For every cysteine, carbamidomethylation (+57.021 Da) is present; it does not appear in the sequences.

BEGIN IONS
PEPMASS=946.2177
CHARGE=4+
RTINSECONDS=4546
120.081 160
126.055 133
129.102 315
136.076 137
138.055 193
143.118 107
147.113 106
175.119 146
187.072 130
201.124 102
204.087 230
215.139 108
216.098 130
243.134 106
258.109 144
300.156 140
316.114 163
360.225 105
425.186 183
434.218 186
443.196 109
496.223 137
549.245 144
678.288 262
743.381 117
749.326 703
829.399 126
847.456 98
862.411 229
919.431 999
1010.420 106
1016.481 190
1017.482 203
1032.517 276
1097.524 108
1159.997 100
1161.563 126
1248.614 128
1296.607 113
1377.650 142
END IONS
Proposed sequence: GEEILTQHSTAEGSGGLGEKPDVLSQELGIAEDQMR (confidence 0.90)
Modifications: none
Elemental formula: C157H257N45O61S
Error: +8.0 ppm
Matched intensity: 60%
Bonds covered: 14 of 35
Source protein: Nesprin-1 (Syne1, Q6ZWR6)
Species: Mus musculus
Labelled peaks:
| m/z | ion |
|---|---|
| 919.431 | y8 |
| 749.326 | y6 |
| 1032.517 | y9 |
| 678.288 | y5 |
| 862.411 | y7 |
| 434.218 | y3 |
| 316.114 | b3 |
| 175.119 | y1 |
| 258.109 | QE internal |
| 549.245 | y4 |
| 300.156 | LGE internal |
| 216.098 | SQ internal |
| 187.072 | b2 |
| 1161.563 | y10 |
| 743.381 | y20+++ |
| 1296.607 | b12 |
| 1097.524 | b22++ |
| 215.139 | LT internal |
| 243.134 | EI internal |
| 201.124 | LS internal |

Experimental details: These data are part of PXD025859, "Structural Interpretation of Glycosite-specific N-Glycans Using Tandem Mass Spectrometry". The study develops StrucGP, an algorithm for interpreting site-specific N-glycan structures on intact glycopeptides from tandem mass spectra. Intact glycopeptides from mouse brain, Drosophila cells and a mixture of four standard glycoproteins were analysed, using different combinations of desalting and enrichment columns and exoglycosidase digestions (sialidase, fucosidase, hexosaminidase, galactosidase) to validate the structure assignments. Conditions of this sample: organism: Mus musculus; material: brain; treatment: untreated; extract: MAX glycopeptide enrichment. Protein cleavage by trypsin. MS2 spectra: HCD, acquired on Orbitrap Fusion Lumos.